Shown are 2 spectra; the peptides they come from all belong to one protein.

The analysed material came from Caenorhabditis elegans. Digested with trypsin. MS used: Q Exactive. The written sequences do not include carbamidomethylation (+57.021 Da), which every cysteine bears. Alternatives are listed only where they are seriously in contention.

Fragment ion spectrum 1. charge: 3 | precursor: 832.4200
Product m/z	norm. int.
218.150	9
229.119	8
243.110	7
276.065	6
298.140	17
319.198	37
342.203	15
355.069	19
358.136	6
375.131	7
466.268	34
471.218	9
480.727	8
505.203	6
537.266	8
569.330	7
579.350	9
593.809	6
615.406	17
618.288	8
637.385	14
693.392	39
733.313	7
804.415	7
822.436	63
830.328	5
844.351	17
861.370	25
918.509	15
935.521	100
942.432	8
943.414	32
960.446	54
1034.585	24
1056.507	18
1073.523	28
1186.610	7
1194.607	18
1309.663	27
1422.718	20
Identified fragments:
mz,ion
218.15,y2
229.12,b2
243.11,NQ internal
276.07,DC internal
319.20,y3
342.20,LLD internal
358.14,DNQ internal
375.13,DCV internal
466.27,y4
471.22,b4
505.20,DNQF internal
579.35,y5
618.29,b5
693.39,y6
733.31,b6
804.42,y7-H2O
822.44,y7
844.35,b7-NH3
861.37,b7
935.52,y8
942.43,b8-H2O
943.41,b8-NH3
960.45,b8
1034.59,y9
1056.51,b9-NH3
1073.52,b9
1186.61,b10
1194.61,y10
1309.66,y11
1422.72,y12
Top candidate: IDNQFDQVLLDCVLENLFTAK
Est. probability: 99%

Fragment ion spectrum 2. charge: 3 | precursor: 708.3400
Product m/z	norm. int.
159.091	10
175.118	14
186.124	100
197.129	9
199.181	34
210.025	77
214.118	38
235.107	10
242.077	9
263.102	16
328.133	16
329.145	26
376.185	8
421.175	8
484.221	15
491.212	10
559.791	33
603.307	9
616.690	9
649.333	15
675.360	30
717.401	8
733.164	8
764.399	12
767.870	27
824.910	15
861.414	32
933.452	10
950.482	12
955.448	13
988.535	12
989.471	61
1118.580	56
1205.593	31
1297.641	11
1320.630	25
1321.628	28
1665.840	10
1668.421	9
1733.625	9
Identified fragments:
mz,ion
159.09,imm. W
175.12,y1
186.12,a2
214.12,b2
235.11,DF-CO internal
263.10,DF internal
329.15,b3
376.19,DFL internal
484.22,PAWE internal
491.21,DFLD internal
559.79,y9++
603.31,y10++
764.40,y6
767.87,y13++
933.45,y7-NH3
950.48,y7
955.45,y16++
1118.58,y9
1205.59,y10
1320.63,y11
1321.63,y11 isotope
Top candidate: NVDFLDVDSPAWENAFKR
Est. probability: 90%

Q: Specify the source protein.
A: Dynein heavy chain, cytoplasmic (dhc-1, Q19020).